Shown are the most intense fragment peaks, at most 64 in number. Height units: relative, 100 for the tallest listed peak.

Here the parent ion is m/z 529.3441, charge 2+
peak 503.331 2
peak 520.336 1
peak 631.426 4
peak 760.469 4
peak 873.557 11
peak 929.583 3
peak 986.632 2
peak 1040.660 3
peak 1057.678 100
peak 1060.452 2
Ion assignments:
503.331 y4
631.426 y5 +K
760.469 y6 +E
873.557 y7 +L
986.632 y8 +I
520.336 prec-H2O++
1057.678 prec
Peptide call: AILEKSRLK
Chance of being right: 98%
PTMs: none; Chemical formula: C47H88N14O13; Theoretical neutral mass: 1056.6655 Da; Error: +7.7 ppm; Bonds covered: 5 of 8; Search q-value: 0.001; Measured neutral mass: 1056.674 Da; Order not fixed by the main ion series: S6-K9

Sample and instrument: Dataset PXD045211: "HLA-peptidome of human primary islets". The sample was taken from Homo sapiens. Experimental condition: material: pancreatic islets; clinical group: non-diabetic donor; treatment: none (untreated); extract: HLA class I-bound peptides (W6/32 immunoprecipitation). Enzyme field: none; sample not digested. What were the spectra measured on? timsTOF SCP.